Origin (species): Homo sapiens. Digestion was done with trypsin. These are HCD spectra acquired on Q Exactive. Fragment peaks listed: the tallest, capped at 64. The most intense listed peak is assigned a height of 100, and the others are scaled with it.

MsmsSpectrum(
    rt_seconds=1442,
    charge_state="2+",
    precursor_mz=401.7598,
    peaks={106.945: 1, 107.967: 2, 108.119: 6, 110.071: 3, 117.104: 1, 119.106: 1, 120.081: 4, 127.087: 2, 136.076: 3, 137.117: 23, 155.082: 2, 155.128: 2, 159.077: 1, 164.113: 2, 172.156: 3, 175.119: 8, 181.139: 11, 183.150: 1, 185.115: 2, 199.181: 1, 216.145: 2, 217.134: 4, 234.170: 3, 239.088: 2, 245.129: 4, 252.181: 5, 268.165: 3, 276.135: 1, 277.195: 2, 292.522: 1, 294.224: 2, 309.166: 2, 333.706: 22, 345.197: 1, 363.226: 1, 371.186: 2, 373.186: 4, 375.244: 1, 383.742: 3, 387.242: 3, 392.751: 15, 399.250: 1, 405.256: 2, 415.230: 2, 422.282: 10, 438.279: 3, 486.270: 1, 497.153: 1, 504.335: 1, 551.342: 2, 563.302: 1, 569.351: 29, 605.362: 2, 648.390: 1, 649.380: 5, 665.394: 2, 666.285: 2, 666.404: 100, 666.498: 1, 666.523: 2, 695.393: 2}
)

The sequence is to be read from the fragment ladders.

The precursor at m/z 401.7598, charge 2+, has a neutral mass of 801.505 Da.

The y series is read from the C-terminus and starts from water plus a proton (19.018):
y1 155.128: +136.110 = K(+8.01)
y2 252.181: +97.053 = P
y3 399.250: +147.069 = F
y5 569.351: +170.101 = a gap, perhaps A + V, or G + L/I
y6 666.404: +97.053 = P
Mass difference, last y ion to MH+: 136.11 = K(+8.01)

b ladder from the N-terminus, baseline proton = 1.007:
b? 234.170: +233.163 = a gap, left open
b? 551.342: +317.172 = a gap, left open
b? 648.390: +97.048 = P
What is left from the last b ion to MH+ less water: 136.11 = K(+8.01)

So far the sequence reads K[Label:13C(6)15N(2)]P[170.101]FPK[Label:13C(6)15N(2)], with masses in place of the unread parts.

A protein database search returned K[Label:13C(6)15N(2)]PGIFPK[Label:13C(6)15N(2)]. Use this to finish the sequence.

- GI: calculated 170.106, observed 170.101
Whole peptide: calculated 801.508 Da, measured 801.505.

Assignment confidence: 85%
Matched peaks: 120.08 [imm(F)]; 127.09 [int. PG-CO]; 137.12 [y1-H2O]; 155.08 [int. PG]; 155.13 [y1]; 217.13 [int. FP-CO]; 234.17 [b2]; 245.13 [int. FP]; 252.18 [y2]; 268.17 [int. PGI]; 333.71 [y6++]; 387.24 [b4-NH3]; 392.75 [precursor-H2O++]; 399.25 [y3]; 415.23 [int. PGIF]; 551.34 [b5]; 569.35 [y5]; 648.39 [b6]; 649.38 [y6-NH3]; 666.40 [y6]